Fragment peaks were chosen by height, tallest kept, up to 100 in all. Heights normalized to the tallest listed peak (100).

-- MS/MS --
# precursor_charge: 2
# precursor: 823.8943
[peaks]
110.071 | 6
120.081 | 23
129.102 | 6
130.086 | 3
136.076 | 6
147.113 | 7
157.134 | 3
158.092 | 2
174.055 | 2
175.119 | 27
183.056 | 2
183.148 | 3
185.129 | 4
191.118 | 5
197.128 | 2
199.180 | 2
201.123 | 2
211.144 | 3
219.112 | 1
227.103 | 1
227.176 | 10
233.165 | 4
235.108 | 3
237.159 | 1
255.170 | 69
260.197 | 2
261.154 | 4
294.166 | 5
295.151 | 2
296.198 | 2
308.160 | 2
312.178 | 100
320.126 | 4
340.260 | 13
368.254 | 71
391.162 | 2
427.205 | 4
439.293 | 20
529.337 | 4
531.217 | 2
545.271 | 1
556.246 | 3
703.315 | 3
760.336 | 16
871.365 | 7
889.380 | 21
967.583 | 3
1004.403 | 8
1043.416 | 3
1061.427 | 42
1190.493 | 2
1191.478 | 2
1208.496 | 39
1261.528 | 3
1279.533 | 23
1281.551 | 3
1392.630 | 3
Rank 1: (+27.99)-LLLAFGDEGFEDHR (strong)
Molecular formula: C74H107N19O24; Explained intensity: 88%; Bonds covered: 12 of 13; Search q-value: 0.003; Neutral mass: 1645.774 Da; Residues the ladder does not order: L1-L2
Marked peaks: 110.07: immonium H; 120.08: immonium F; 157.13: internal-LA-CO; 158.09: y1-NH3; 175.12: y1; 185.13: internal-LA; 191.12: internal-AF-CO; 219.11: internal-AF; 227.18: a2; 237.16: b2-H2O; 255.17: b2; 294.17: y2-H2O; 295.15: y2-NH3; 312.18: y2; 320.13: internal-FGD; 340.26: a3; 368.25: b3; 391.16: internal-AFGD; 427.21: y3; 439.29: b4; 531.22: y9 2+; 556.25: y4; 703.32: y5; 760.34: y6; 871.37: y7-H2O; 889.38: y7; 1004.40: y8; 1043.42: y9-H2O; 1061.43: y9; 1190.49: y10-H2O; 1191.48: y10-NH3; 1208.50: y10; 1261.53: y11-H2O; 1279.53: y11

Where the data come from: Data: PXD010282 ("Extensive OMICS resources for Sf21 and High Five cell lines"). Species in the dataset: Spodoptera frugiperda and Trichoplusia ni. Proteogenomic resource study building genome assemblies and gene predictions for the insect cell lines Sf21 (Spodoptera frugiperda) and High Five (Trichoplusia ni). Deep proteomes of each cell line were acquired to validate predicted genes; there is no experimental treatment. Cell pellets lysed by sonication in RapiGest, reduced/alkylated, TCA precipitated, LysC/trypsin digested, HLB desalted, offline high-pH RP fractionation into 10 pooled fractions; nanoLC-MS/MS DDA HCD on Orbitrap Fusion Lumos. Conditions of this sample: strain: Sf21; material: cells; extract: tryptic peptides, high pH reversed-phase prefractionated; method: MaxQuant Andromeda peak list, HCD FTMS. Enzyme: trypsin. Fragments with a clear isotope pattern were recalculated as singly charged ions.